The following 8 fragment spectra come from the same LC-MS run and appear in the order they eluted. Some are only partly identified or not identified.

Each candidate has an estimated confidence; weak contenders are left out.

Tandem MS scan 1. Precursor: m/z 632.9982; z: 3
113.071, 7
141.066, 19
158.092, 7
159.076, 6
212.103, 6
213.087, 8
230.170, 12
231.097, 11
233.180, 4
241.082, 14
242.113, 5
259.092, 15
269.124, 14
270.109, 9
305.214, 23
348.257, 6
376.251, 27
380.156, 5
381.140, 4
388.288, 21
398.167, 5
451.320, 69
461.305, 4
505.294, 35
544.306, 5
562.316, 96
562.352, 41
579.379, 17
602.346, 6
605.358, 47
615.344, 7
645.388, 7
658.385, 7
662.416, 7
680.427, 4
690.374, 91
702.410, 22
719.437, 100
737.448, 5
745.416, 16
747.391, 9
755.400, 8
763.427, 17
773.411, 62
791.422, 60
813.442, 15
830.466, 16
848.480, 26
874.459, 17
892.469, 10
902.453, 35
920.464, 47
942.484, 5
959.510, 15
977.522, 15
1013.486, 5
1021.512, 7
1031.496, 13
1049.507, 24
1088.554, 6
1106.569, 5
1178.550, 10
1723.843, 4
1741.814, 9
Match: [TMTpro]-AEGAGTEEEGT[Dehydrated]QK[TMTpro] - 90%
Molecular formula: C67[13C]14H131N17[15N]4O30
Error: +0.3 ppm
Bond coverage: 11 of 12
Protein: Brain acid soluble protein 1 (Basp1, Q05175)
Organism: Rattus norvegicus
Measured neutral mass: 1895.973 Da
Fragment assignments: internal GT[Dehydrated]-CO = 113.071, internal GT[Dehydrated] = 141.066, internal GT = 159.076, internal T[Dehydrated]Q = 212.103, internal TE-H2O = 213.087, internal TE = 231.097, internal EE-H2O = 241.082, internal EE = 259.092, internal GT[Dehydrated]Q = 269.124, internal EGT[Dehydrated] = 270.109, tag ion = 305.214, a1 = 348.257, b1 = 376.251, internal EGT[Dehydrated]Q = 398.167, y1 = 451.320, b2 = 505.294, b3-H2O = 544.306, b3 = 562.316, y2-NH3 = 562.352, y2 = 579.379, b4-H2O = 615.344, y3-NH3 = 645.388, y3 = 662.416, b5 = 690.374, y4-NH3 = 702.410, y4 = 719.437, a6 = 763.427, b6-H2O = 773.411, b6 = 791.422, y5-H2O = 830.466, y5 = 848.480, a7 = 892.469, b7-H2O = 902.453, b7 = 920.464, y6-H2O = 959.510, y6 = 977.522, a8 = 1021.512, b8-H2O = 1031.496, b8 = 1049.507, y7-H2O = 1088.554, y7 = 1106.569, b9 = 1178.550

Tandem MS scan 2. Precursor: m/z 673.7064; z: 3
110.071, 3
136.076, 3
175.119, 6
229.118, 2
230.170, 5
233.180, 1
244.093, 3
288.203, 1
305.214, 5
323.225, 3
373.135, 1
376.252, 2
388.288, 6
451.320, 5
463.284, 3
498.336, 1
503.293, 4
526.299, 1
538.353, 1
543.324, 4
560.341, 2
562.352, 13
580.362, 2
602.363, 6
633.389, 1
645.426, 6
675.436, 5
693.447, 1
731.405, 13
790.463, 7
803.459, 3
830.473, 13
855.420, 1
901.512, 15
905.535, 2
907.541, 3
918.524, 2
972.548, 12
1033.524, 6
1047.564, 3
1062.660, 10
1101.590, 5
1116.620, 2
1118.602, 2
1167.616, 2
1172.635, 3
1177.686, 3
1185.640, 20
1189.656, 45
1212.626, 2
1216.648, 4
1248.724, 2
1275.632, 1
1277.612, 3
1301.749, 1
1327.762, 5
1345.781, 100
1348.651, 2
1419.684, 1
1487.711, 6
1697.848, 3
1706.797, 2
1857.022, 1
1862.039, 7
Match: K[TMTpro]EIDQEAAVEVSQLR - 99%
Molecular formula: C80[13C]7H148N22[15N]2O30
Error: +0.2 ppm
Bond coverage: 12 of 14
Protein: Cytochrome b-c1 complex subunit Rieske, mitochondrial (Uqcrfs1, P20788)
Organism: Rattus norvegicus
Measured neutral mass: 2018.097 Da
Fragment assignments: y1 = 175.119, y2 = 288.203, tag ion = 305.214, internal DQE = 373.135, y4 = 503.293, b2 = 562.352, y5 = 602.363, b3 = 675.436, y6 = 731.405, b4 = 790.463, y7 = 830.473, y8 = 901.512, b5 = 918.524, y9 = 972.548, b6 = 1047.564, y10 = 1101.590, b7 = 1118.602, y11-NH3 = 1212.626

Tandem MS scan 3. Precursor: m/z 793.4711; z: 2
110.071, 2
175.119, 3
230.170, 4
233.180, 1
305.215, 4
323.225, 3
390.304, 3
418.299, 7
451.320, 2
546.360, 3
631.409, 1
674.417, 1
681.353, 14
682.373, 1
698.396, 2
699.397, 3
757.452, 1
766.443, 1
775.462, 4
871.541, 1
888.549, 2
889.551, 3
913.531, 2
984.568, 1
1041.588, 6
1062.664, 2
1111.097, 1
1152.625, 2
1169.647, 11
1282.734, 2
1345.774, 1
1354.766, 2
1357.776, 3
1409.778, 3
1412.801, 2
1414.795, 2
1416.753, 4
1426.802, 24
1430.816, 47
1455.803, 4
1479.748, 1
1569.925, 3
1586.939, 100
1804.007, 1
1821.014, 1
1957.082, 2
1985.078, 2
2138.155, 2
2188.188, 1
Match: [TMTpro]-IQGATIPINQAR - 85%; else something else - 15%
Molecular formula: C63[13C]7H121N19[15N]2O20
Error: +0.3 ppm
Bond coverage: 6 of 11
Measured neutral mass: 1584.928 Da
Fragment assignments: y1 = 175.119, tag ion = 305.215, a1 = 390.304, b1 = 418.299, b2 = 546.360, b4 = 674.417, y6 = 698.396, b5-H2O = 757.452, b5 = 775.462, b6 = 888.549

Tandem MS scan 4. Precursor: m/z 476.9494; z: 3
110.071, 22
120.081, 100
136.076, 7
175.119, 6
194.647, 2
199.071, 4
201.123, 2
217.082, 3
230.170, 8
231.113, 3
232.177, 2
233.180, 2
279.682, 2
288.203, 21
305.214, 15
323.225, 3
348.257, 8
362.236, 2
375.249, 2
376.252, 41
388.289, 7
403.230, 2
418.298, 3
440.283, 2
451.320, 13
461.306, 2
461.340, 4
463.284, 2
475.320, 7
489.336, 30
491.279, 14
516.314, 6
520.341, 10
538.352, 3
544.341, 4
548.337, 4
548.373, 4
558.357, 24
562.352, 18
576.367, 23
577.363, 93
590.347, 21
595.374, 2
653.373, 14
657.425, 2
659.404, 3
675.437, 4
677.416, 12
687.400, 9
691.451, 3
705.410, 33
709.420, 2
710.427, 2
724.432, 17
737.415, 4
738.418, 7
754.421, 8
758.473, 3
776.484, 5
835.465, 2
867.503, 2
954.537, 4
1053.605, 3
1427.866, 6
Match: unidentified
Measured neutral mass: 1427.826 Da

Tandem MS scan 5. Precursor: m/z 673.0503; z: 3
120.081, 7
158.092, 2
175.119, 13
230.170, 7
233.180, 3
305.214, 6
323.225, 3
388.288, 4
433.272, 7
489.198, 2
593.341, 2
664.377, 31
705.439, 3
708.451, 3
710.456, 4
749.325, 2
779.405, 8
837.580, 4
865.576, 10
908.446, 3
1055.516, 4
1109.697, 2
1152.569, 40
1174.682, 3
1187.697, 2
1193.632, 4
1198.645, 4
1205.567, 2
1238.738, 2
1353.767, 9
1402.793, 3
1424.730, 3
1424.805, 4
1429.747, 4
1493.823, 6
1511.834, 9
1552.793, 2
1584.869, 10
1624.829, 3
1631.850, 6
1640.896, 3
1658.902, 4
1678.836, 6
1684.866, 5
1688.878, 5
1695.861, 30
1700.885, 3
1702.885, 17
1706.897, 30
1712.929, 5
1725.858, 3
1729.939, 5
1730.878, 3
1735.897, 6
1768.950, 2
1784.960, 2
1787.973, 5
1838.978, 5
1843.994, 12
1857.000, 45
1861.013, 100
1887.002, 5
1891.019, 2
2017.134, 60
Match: [TMTpro]-QK[TMTpro]PFEDASFALR - 99%
Molecular formula: C80[13C]14H147N19[15N]4O25
Error: +0.1 ppm
Bond coverage: 11 of 11
Protein: Peptidyl-prolyl cis-trans isomerase (Pin1, B0BNL2)
Organism: Rattus norvegicus
Measured neutral mass: 2016.129 Da
Peptide ends: one end was not made by the enzyme
Fragment assignments: Imm-F = 120.081, y1-NH3 = 158.092, y1 = 175.119, tag ion = 305.214, b1 = 433.272, internal PFED = 489.198, y5 = 593.341, y6 = 664.377, y7 = 779.405, a2 = 837.580, b2 = 865.576, y8 = 908.446, y9 = 1055.516, b4 = 1109.697, y10 = 1152.569, b5 = 1238.738, b6 = 1353.767, b7 = 1424.805, b8-H2O = 1493.823, b8 = 1511.834, y11 = 1584.869, b9-H2O = 1640.896, b9 = 1658.902, b10 = 1729.939, parent = 2017.134

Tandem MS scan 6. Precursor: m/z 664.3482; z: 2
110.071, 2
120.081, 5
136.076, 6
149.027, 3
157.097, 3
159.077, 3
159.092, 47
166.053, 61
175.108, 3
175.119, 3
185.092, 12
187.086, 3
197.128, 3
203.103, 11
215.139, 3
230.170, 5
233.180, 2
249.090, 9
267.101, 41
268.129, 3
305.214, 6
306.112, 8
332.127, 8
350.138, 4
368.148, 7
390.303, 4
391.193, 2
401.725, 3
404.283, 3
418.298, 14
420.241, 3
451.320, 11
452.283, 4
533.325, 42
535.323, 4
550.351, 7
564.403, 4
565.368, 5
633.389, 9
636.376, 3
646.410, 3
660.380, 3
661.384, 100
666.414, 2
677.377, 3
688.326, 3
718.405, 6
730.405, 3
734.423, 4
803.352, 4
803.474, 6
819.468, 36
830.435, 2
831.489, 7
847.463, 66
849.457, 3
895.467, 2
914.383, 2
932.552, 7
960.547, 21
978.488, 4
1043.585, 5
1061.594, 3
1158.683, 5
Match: [TMTpro]-LDQWLTTM[Oxidation] - 99%
Molecular formula: C53[13C]7H95N11[15N]2O18S
Error: +0.3 ppm
Bond coverage: 7 of 7
Measured neutral mass: 1326.682 Da
Peptide ends: one end was not made by the enzyme
Fragment assignments: Imm-W = 159.092, y1 = 166.053, internal LT-H2O = 197.128, y2-CH4SO = 203.103, internal LT = 215.139, y2-H2O = 249.090, y2 = 267.101, tag ion = 305.214, y3-H2O = 350.138, y3 = 368.148, a1 = 390.303, b1 = 418.298, b2 = 533.325, a3 = 633.389, b3 = 661.384, a4 = 819.468, b4-NH3 = 830.435, b4 = 847.463, a5 = 932.552, b5 = 960.547, b6-H2O = 1043.585, b6 = 1061.594

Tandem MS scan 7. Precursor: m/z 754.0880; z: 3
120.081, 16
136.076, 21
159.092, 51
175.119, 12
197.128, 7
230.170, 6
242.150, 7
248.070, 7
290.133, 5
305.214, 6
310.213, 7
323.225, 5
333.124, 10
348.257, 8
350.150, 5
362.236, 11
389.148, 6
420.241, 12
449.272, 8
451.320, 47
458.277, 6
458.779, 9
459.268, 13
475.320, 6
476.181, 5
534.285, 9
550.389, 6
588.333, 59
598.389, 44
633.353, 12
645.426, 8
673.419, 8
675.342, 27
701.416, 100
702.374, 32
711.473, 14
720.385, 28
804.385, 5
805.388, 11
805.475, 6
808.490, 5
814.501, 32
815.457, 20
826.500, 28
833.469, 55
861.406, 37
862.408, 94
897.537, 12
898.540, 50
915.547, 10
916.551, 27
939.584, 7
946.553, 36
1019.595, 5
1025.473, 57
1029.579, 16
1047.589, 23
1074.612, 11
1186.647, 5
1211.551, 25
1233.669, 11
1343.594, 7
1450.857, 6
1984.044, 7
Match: [TMTpro]-N[Deamidated]NVSLLQSC[Carbamidomethyl]IDLFK[TMTpro] - 98%
Molecular formula: C88[13C]14H168N20[15N]4O30S
Error: -0.4 ppm
Bond coverage: 12 of 13
Measured neutral mass: 2259.242 Da
Fragment assignments: Imm-F = 120.081, tag ion = 305.214, internal C[Carbamidomethyl]ID = 389.148, b1 = 420.241, y1 = 451.320, internal SC[Carbamidomethyl]ID = 476.181, b2 = 534.285, y2 = 598.389, b3 = 633.353, b4-H2O = 702.374, y3 = 711.473, b4 = 720.385, a5 = 805.475, y4-H2O = 808.490, b5-H2O = 815.457, y4 = 826.500, b5 = 833.469, y5 = 939.584, b6 = 946.553, b7 = 1074.612, y7 = 1186.647

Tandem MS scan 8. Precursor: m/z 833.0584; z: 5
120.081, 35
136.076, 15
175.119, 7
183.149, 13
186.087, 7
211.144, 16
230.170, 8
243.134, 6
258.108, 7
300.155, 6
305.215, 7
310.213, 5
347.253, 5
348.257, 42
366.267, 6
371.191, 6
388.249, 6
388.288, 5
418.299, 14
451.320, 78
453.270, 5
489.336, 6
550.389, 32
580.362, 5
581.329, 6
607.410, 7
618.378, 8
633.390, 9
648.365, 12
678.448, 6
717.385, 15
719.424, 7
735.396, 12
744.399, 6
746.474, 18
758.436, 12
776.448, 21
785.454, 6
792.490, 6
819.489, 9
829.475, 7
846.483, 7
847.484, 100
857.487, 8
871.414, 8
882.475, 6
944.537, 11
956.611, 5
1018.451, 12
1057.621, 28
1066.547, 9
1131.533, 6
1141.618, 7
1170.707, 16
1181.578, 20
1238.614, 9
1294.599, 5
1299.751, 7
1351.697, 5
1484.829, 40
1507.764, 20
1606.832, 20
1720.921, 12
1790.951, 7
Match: [TMTpro]-LAETGAPLLEQGMIVGQLSLADALIIGN[Deamidated]C[Carbamidomethyl]NNQVK[TMTpro] via the M+1 peak - 70%; else [TMTpro]-LAETGAPLLEQGMIVGQLSLADALIIGNC[Carbamidomethyl]N[Deamidated]NQVK[TMTpro] via the M+1 peak - 15%
Protein: Protein SCAI (Scai, A0A8I6GB80)
Organism: Rattus norvegicus
Measured neutral mass: 4160.256 Da (M+1 peak)
Fragment assignments, assuming the first: internal PL-CO = 183.149, internal QG = 186.087, internal PL = 211.144, internal LE = 243.134, internal EQ = 258.108, internal LAD = 300.155, tag ion = 305.215, internal LEQ = 371.191, b1 = 418.299, y1 = 451.320, internal PLLE = 453.270, b2 = 489.336, y2 = 550.389, internal PLLEQ = 581.329, b3 = 618.378, y3 = 678.448, b4 = 719.424, b5-H2O = 758.436, b5 = 776.448, y4 = 792.490, a6 = 819.489, b6-H2O = 829.475, b6 = 847.484, y13 2+ = 882.475, b7 = 944.537, b8 = 1057.621, b9 = 1170.707, y8 = 1238.614, b10 = 1299.751, y9 = 1351.697, b12 = 1484.829

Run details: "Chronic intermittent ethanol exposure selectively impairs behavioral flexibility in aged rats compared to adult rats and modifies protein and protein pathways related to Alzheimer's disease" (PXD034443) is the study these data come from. The sample analysed here came from Rattus norvegicus. Recorded for this sample: material: hippocampus; time: young adult (8 weeks old at start); tmt mix: ethanol gavage and water gavage rats; fraction: 8. Cleavage enzyme: trypsin. Measured on Q Exactive HF.